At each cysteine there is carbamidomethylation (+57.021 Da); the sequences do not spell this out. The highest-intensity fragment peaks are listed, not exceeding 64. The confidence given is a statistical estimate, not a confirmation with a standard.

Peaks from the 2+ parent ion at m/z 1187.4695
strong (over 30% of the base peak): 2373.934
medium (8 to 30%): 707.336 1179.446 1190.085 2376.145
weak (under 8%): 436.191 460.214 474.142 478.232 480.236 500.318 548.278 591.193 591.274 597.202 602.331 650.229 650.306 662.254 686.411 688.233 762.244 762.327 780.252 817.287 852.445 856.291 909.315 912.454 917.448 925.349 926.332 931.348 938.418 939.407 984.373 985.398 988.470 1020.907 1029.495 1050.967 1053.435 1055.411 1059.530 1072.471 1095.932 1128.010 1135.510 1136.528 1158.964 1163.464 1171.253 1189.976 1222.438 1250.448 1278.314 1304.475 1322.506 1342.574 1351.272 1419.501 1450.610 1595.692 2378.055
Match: ADMSEDMQQDAVDCATQAMEK (0.90)
Mass error: +0.7 ppm; Bonds covered: 7 of 20; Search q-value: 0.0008; Protein match: Dynein light chain 2, cytoplasmic (Dynll2, Q9D0M5); Protein positions: 11-31; Organism: Mus musculus; Measured neutral mass: 2372.924 Da; Peptide ends: one end was not made by the enzyme; Order taken from the database: A1-S4, E5-M7, Q8-A11, C14-A15, T16-Q17, A18-K21
What each peak is: 460.21 [y4-18], 478.23 [y4], 707.34 [y6], 762.24 [b7-18], 780.25 [b7], 938.42 [y8], 985.40 [y17^2], 1053.44 [y9], 1222.44 [b11], 1304.48 [b12-17], 1419.50 [b13-17], 2373.93 [prec]

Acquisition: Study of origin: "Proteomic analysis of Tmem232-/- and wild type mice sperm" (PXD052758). Source species: Mus musculus. Sample conditions: material: sperm from caudal epididymis; time: 8 weeks old; multiplexed genotypes: Tmem232 knockout and wild type. Proteolytic enzyme: trypsin. The data come from timsTOF Pro. Fragments with a clear isotope pattern were recalculated as singly charged ions.